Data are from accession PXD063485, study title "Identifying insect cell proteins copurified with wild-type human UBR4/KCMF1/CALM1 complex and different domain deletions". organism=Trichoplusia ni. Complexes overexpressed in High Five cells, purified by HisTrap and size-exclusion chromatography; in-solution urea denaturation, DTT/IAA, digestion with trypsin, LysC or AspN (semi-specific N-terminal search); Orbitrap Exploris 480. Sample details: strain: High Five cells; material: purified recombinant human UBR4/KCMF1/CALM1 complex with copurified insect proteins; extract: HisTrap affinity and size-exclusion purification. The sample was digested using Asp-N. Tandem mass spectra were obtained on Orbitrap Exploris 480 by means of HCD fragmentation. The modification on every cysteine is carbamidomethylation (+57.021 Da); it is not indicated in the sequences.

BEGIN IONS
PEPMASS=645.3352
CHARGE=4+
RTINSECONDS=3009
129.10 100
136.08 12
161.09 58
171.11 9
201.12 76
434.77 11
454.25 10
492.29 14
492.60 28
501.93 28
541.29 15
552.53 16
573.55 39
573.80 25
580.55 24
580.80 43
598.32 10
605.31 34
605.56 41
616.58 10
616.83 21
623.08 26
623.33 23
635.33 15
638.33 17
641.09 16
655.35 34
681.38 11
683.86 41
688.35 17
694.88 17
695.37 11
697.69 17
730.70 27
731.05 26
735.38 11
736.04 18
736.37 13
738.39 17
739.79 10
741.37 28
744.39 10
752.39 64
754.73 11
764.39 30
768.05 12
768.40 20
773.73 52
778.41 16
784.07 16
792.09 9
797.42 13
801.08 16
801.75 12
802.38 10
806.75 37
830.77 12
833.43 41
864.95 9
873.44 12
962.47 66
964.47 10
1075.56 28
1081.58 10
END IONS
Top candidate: DIKNKRLDNPN[Deamidated]GHIESCRGIVAA, fair; DIKNKRLDN[Deamidated]PNGHIESCRGIVAA, speculative
From protein: Protein 4.1 homolog isoform X1 (LOC113494423, A0A7E5VJS5); Position in protein: 1680-1702; Organism: Trichoplusia ni
Assignments (best match): 161.09 is y2 | 171.11 is int GI | 201.12 is a2 | 434.77 is b7²⁺ | 492.29 is b8²⁺ | 501.93 is b13³⁺ | 616.58 is y22⁴⁺ | 616.83 is y22⁴⁺ 13C | 635.33 is y12²⁺ | 641.09 is precursor-NH3⁴⁺ | 655.35 is b11²⁺ | 683.86 is b12²⁺ | 752.39 is b13²⁺ | 773.73 is b20³⁺ | 784.07 is y21³⁺ | 806.75 is b21³⁺ | 833.43 is y8 | 873.44 is b15²⁺ | 962.47 is y9 | 1075.56 is y10